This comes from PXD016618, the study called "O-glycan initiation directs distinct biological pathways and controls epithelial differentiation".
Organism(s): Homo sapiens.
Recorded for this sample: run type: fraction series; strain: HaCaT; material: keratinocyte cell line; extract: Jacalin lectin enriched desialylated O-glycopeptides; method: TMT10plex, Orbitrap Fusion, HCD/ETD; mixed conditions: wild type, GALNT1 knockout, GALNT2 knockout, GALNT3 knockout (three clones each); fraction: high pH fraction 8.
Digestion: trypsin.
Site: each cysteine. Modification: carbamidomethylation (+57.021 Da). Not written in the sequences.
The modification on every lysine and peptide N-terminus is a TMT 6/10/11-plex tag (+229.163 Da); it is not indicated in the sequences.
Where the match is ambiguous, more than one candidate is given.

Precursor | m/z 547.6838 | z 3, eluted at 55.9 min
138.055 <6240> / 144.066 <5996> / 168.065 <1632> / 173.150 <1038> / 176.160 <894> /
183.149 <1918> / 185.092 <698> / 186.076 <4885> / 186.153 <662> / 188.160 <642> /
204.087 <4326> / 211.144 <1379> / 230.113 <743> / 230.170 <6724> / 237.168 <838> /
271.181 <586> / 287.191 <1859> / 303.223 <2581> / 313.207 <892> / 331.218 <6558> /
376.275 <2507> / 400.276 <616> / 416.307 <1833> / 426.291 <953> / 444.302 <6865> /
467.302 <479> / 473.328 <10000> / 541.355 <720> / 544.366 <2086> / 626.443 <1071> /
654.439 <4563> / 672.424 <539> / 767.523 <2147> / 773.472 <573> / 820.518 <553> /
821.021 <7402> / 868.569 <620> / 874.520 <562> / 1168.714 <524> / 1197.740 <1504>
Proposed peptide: TLPILTTQAPK
Assignment confidence: 99%
Formula: C70[13C]8H135N15[15N]2O20
Precursor error: +1.1 ppm
Bonds covered: 10 of 10
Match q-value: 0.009
Neutral mass: 1640.030 Da
Residues the ladder does not order: none
Interpreted peaks: 473.328 [y2], 821.021 [precursor++], 444.302 [b2], 230.170 [intact tag], 331.218 [b1], 654.439 [b4], 303.223 [a1], 376.275 [y1], 767.523 [b5], 544.366 [y3], 183.149 [internal LP-CO], 416.307 [a2], 1197.740 [y9], 211.144 [internal LP], 626.443 [a4], 426.291 [b2-H2O], 237.168 [y2++], 230.113 [internal TQ], 541.355 [b3], 868.569 [b6], 773.472 [y5], 874.520 [y6], 672.424 [y4], 1168.714 [b9]